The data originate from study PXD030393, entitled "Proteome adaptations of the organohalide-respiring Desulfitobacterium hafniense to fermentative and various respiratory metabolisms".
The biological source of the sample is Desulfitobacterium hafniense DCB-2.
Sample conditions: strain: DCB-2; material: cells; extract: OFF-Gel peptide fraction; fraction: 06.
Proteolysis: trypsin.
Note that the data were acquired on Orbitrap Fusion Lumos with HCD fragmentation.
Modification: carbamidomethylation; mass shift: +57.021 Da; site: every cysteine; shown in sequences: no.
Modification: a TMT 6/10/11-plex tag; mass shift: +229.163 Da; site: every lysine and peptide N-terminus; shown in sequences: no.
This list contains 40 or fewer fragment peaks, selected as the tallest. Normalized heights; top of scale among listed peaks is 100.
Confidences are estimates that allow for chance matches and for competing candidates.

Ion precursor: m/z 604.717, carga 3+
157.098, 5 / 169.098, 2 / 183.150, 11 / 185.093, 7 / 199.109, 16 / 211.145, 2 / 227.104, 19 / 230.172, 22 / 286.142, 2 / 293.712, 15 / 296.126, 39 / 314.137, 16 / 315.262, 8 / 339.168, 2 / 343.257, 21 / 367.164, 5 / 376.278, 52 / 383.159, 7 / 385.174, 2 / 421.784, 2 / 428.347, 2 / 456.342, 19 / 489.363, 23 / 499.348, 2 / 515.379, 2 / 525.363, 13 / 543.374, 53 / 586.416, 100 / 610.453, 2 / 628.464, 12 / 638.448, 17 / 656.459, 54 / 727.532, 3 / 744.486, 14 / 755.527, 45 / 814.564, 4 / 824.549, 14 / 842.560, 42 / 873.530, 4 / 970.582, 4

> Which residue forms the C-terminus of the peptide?
K, lysine.

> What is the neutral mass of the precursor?
Multiplying (m/z − 1.00728) by 3 gives a neutral mass of 1811.129 Da.

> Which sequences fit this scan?
IISIVSPESAPIK
Probability correct: 99%
Lower-ranked matches: none

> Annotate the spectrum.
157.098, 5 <internal SP-CO> / 169.098, 2 <internal AP> / 183.150, 11 <internal PI-CO> / 185.093, 7 <internal SP> / 199.109, 16 <internal PE-CO> / 211.145, 2 <internal PI> / 227.104, 19 <internal PE> / 230.172, 22 <whole tag> / 286.142, 2 <unknown> / 293.712, 15 <y3^2+> / 296.126, 39 <internal SPE-H2O> / 314.137, 16 <internal SPE> / 315.262, 8 <a1> / 339.168, 2 <unknown> / 343.257, 21 <b1> / 367.164, 5 <unknown> / 376.278, 52 <y1> / 383.159, 7 <unknown> / 385.174, 2 <internal PESA> / 421.784, 2 <unknown> / 428.347, 2 <a2> / 456.342, 19 <b2> / 489.363, 23 <y2> / 499.348, 2 <unknown> / 515.379, 2 <a3> / 525.363, 13 <b3-H2O> / 543.374, 53 <b3> / 586.416, 100 <y3> / 610.453, 2 <unknown> / 628.464, 12 <a4> / 638.448, 17 <b4-H2O> / 656.459, 54 <b4> / 727.532, 3 <a5> / 744.486, 14 <y5> / 755.527, 45 <b5> / 814.564, 4 <a6> / 824.549, 14 <b6-H2O> / 842.560, 42 <b6> / 873.530, 4 <y6> / 970.582, 4 <y7>